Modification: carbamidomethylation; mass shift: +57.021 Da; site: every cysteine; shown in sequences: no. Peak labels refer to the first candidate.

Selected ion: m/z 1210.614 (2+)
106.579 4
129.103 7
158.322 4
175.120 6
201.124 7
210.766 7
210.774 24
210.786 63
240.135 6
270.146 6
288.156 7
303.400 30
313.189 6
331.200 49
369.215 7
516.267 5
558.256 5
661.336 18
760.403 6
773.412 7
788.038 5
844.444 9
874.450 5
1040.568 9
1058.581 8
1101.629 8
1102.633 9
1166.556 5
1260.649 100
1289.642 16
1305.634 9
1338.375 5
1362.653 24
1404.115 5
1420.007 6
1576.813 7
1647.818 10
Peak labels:
| m/z | ion |
|---|---|
| 331.200 | y3 |
| 661.336 | y6 |
| 760.403 | y7 |
| 874.450 | y8 |
| 1305.634 | y12 |
| 1362.653 | y13 |
| 1647.818 | y16 |
| 201.124 | b2 |
| 288.156 | b3 |
| 516.267 | b5 |
| 773.412 | b7 |
| 844.444 | b8 |
| 1058.581 | b10 |
| 129.103 | y1-H2O |
| 313.189 | y3-H2O |
| 270.146 | b3-H2O |
| 369.215 | b4-H2O |
| 1040.568 | b10-H2O |
Peptide: TVSVEKEATLGGTCLNVGCIPSK
Est. probability: 99%
Modified residues: only the fixed ones | Theoretical neutral mass: 2419.2087 Da | Intensity explained: 38% | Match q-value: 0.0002 | From protein: Dihydrolipoyl dehydrogenase (Dld, Q9VVL7) | Residues the ladder does not order: T1-V2, V4-E5, K6-E7, T9-L10, G12-L15, G18-I20, P21-K23

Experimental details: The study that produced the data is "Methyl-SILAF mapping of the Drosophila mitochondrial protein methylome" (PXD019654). The biological source of the sample is Drosophila melanogaster. The study maps mitochondrial protein methylation in Drosophila larvae using stable isotope labelling of amino acids in flies (methyl-SILAF) on holidic food. These runs appear to test whether folate species contribute methyl groups to proteins: larvae were fed heavy-labelled serine and total lysates were compared with a background run. The digest was prepared with trypsin. Ion dissociation was performed by HCD.